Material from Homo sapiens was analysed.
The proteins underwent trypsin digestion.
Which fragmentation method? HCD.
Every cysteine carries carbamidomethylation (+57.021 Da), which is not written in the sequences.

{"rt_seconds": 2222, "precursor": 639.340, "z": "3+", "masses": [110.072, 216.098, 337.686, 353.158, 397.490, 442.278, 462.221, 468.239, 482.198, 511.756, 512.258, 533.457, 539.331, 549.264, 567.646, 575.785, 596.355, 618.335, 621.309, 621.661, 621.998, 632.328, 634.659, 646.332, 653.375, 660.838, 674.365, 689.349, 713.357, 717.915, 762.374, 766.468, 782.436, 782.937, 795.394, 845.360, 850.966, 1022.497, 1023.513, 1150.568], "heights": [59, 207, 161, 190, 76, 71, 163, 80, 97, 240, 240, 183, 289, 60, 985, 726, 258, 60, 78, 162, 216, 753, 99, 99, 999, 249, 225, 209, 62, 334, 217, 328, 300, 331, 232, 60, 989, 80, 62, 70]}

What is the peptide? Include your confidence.
#1 SQHEGRVEVQIGGPGPLR, 0.90

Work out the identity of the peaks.
imm(H): 110.072
b2: 216.098
b3: 353.158
y4: 442.278
b8^2: 462.221
b4: 482.198
b9^2: 511.756
b9^2 M+1: 512.258
y5: 539.331
y16^3: 567.646
b10^2: 575.785
y6: 596.355
b11^2: 632.328
y7: 653.375
b12^2: 660.838
b13^2: 689.349
y14^2: 717.915
y15^2: 782.436
y15^2 M+1: 782.937
y16^2: 850.966
b9: 1022.497
b10: 1150.568